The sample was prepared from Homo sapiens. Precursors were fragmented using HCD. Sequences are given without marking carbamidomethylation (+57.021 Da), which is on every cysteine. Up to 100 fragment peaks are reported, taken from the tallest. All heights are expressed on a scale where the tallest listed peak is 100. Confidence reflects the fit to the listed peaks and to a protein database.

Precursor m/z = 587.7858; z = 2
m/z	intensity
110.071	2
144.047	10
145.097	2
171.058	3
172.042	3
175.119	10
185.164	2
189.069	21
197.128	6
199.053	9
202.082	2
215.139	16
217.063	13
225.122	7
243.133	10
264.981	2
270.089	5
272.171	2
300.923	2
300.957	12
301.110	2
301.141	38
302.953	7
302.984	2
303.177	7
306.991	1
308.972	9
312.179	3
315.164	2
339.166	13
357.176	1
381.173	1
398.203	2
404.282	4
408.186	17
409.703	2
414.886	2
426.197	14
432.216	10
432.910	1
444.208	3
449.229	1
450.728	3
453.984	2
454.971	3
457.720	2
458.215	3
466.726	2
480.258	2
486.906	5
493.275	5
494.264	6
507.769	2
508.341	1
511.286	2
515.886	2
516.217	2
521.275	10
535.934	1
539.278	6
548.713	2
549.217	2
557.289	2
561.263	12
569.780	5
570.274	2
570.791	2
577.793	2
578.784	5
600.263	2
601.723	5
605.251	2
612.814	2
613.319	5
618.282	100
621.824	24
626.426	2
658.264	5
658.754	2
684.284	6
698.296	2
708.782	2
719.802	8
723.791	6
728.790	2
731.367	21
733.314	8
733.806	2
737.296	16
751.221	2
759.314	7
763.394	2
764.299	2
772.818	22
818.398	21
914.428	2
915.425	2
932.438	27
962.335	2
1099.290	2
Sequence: ELNSLGEEQR
How sure: high
Formula: C47H79N15O20
Mass error: -4.7 ppm
Share of listed intensity explained: 44%
Bonds covered: 8 of 9
Protein's organism: Homo sapiens
Order not fixed by the main ion series: E1-L2
Ions assigned:
y1+	175.12
y2+	303.18
y3+	432.22
y4+	561.26
y5+	618.28
y6+	731.37
y7+	818.40
y7++	409.70
y8+	932.44
y8++	466.73
b2+	243.13
b3+	357.18
b4+	444.21
b5+	557.29
y8-H2O+	914.43
y8-H2O++	457.72
y8-NH3++	458.22
b2-H2O+	225.12
b3-H2O+	339.17
b4-H2O+	426.20
b5-H2O+	539.28
a2+	215.14
precursor-H2O++	578.78
int. NS	202.08
int. LNS	315.16